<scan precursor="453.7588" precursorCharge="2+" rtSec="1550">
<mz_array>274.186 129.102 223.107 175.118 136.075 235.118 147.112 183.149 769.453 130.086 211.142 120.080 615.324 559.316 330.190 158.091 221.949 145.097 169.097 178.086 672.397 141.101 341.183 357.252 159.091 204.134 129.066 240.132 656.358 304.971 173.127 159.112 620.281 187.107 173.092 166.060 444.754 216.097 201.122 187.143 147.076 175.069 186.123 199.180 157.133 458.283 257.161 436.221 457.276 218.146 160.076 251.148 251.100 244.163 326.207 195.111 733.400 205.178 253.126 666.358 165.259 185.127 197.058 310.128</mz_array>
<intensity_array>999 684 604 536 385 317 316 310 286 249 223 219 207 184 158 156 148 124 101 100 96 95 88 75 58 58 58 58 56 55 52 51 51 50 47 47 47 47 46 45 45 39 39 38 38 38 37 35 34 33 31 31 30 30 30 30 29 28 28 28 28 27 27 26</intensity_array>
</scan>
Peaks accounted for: y1 +R (175.118), y2 +V (274.186), y5 +IGD (559.316), y6 +I (672.397), y7 +P (769.453), b2 +HP (235.118), y1-NH3 (158.091), y2-NH3 (257.161), b3-H2O (330.190), b6-H2O (615.324), precursor-H2O^2 (444.754)
Rank 1: HPIIGDVR (prob. 0.98)
Mods: none; Precursor mass error: -5.8 ppm; Cleavages seen: 5 of 7; Source protein: 5-phosphohydroxy-L-lysine phospho-lyase (Phykpl, Q8R1K4); Residues: 354-361; Observed mass: 905.503 Da

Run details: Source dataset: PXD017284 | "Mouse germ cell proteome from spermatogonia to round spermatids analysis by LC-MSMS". Taxonomy: Mus musculus. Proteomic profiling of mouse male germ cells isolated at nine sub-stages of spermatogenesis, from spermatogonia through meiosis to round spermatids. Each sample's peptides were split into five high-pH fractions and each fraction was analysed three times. The proteins underwent trypsin digestion. Mass spectrometer Q Exactive HF, fragmentation HCD.